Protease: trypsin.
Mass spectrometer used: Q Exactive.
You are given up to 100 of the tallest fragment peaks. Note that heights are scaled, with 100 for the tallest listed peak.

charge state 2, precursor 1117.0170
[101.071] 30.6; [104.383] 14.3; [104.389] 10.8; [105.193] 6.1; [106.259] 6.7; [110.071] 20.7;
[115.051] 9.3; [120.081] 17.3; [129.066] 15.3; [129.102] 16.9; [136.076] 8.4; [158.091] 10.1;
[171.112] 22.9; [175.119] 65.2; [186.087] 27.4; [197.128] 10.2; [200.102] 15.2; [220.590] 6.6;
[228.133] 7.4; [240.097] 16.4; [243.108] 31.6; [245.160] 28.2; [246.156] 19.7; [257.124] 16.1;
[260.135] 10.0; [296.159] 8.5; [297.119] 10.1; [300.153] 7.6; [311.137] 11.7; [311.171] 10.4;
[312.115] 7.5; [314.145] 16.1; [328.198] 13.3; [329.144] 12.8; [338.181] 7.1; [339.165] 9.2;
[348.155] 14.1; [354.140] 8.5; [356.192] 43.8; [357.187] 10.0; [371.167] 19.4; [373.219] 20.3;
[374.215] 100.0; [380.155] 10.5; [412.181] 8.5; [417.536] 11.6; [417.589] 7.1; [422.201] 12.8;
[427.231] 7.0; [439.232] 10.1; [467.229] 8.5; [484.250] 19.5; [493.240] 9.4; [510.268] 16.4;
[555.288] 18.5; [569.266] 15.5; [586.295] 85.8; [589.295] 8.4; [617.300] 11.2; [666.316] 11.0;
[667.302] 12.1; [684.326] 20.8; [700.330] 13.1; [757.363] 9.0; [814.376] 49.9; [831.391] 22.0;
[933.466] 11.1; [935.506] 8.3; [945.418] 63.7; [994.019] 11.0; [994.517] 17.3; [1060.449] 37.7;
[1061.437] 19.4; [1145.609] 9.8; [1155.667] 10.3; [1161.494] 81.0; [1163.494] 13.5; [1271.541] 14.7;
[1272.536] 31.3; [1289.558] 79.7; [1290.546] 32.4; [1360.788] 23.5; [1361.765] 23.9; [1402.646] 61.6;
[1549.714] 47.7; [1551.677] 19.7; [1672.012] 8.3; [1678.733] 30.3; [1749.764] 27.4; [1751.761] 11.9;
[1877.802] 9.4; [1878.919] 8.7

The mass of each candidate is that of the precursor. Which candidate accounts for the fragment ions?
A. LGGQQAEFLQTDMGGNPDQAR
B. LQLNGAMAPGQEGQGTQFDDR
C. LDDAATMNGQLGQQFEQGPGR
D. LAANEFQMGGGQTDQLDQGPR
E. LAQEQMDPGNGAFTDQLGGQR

LGGQQAEFLQTDMGGNPDQAR, option A. Matched b and y fragment ions: 22 for A, 1 for B, 1 for C, 1 for D and 1 for E.

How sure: confident, 99%
Interpreted peaks: y1 = 175.119, y2 = 246.156, y3 = 374.215, y5 = 586.295, y6 = 700.330, y7 = 757.363, y8 = 814.376, y9 = 945.418, y10 = 1060.449, y11 = 1161.494, y12 = 1289.558, y13 = 1402.646, y14 = 1549.714, y15 = 1678.733, y16 = 1749.764, b2 = 171.112, b3 = 228.133, b4 = 356.192, b5 = 484.250, b6 = 555.288, b7 = 684.326, b8 = 831.391, y1-17 = 158.091, y3-17 = 357.187, y5-17 = 569.266, y12-18 = 1271.541, y12-17 = 1272.536, b4-18 = 338.181, b4-17 = 339.165, b5-17 = 467.229, b7-18 = 666.316, b7-17 = 667.302, a4 = 328.198, GG internal = 115.051, GQ internal = 186.087, QA internal = 200.102, GGQ internal = 243.108, QQ internal = 257.124, QAE-18 internal = 311.137, GQQ internal = 314.145, QAE internal = 329.144, AEF internal = 348.155, GGQQ internal = 371.167, PDQA internal = 412.181, Q immonium = 101.071, F immonium = 120.081